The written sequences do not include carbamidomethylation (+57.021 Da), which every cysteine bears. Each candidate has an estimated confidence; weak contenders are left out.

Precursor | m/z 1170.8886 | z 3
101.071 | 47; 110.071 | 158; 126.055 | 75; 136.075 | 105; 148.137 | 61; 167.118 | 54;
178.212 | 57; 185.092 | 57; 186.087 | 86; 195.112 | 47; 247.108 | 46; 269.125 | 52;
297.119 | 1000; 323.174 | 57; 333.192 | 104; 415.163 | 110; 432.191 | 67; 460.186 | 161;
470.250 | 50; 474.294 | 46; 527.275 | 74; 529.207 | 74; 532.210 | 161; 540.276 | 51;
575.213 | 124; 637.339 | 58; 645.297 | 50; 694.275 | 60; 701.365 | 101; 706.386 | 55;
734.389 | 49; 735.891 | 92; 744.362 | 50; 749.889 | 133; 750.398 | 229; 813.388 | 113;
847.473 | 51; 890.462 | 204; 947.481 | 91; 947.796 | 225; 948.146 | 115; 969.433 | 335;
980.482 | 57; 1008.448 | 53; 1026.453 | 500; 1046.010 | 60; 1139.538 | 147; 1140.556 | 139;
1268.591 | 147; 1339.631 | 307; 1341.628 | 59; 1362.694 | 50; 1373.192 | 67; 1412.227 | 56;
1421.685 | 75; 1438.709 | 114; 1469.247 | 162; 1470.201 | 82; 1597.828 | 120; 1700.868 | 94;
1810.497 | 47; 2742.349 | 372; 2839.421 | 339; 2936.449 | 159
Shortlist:
#1 [Gln->pyro-Glu]-QGQYDPPPGASNILGLEASGHVAELGPGCQGHWK 90%
Molecular formula: C154H228N44O49S
Explained intensity: 59%
Cleavages seen: 15 of 33
Residues the ladder does not order: Q1-Q3, P8-L14, G15-H21, P27-Q30, W33-K34
Fragment annotation:
y2 +WK	333.192
y3 +H	470.250
y4 +G	527.275
y8	969.433
y9 +G	1026.453
y10 +L	1139.538
y11 +E	1268.591
y12 +A	1339.631
y13 +V	1438.709
y27	2742.349
y28 +P	2839.421
y29 +P	2936.449
b3 +[Gln->pyro-Glu]-QGQ	297.119
b4 +Y	460.186
b5 +D	575.213
b14	1421.685
y27-H2O++	1362.694
a3	269.125
a4	432.191
internal-PP-CO	167.118
internal-GQ	186.087
internal-PP	195.112
internal-PPGA	323.174
internal-PGASNI	540.276
immonium Q	101.071
immonium H	110.071
immonium Y	136.075

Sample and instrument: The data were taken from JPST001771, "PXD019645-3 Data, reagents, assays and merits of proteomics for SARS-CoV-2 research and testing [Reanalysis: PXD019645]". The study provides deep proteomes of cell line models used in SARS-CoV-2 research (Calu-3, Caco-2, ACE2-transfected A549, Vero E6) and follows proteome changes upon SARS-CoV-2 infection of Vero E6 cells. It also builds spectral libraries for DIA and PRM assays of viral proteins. Experimental condition: material: cells. Digestion of the proteins employed trypsin. MS instrument: Orbitrap Fusion Lumos.